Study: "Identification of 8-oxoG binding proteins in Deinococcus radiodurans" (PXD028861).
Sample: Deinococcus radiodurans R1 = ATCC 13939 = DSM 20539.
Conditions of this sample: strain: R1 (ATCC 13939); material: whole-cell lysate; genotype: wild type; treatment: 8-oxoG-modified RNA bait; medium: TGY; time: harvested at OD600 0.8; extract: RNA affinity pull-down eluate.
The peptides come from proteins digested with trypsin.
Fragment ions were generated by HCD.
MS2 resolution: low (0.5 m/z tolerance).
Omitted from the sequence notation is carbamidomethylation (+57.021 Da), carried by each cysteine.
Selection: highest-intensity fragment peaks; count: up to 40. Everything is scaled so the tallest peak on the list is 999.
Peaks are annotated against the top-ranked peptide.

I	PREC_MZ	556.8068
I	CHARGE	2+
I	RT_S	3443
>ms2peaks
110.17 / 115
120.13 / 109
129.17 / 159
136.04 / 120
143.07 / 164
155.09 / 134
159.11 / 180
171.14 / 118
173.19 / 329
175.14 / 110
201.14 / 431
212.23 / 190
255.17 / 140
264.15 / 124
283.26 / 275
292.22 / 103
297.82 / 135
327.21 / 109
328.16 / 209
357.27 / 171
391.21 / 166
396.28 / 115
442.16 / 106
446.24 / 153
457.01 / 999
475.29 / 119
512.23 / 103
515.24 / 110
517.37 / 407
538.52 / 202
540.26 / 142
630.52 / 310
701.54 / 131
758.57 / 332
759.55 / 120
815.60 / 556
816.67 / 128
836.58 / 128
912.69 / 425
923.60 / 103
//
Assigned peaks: y1 +R 175.14 | y4 +SLA 446.24 | y5 +A 517.37 | y6 +L 630.52 | y7 +A 701.54 | y8 +G 758.57 | y9 +G 815.60 | y10 +P 912.69 | y10^2+ 457.01 | b2 +AE 201.14 | a2 173.19 | a4 327.21 | y8 13C 759.55 | y9 13C 816.67
Candidate sequences:
* AEPGGALASLAR, almost certain
Modifications: none | Monoisotopic mass: 1111.5986 Da | Error: +0.4 ppm | Bond coverage: 8 of 11 | From protein: DUF4403 family protein (DR_2599, Q9RR95) | Residues: 113-124 | Organism: Deinococcus radiodurans | Measured neutral mass: 1111.599 Da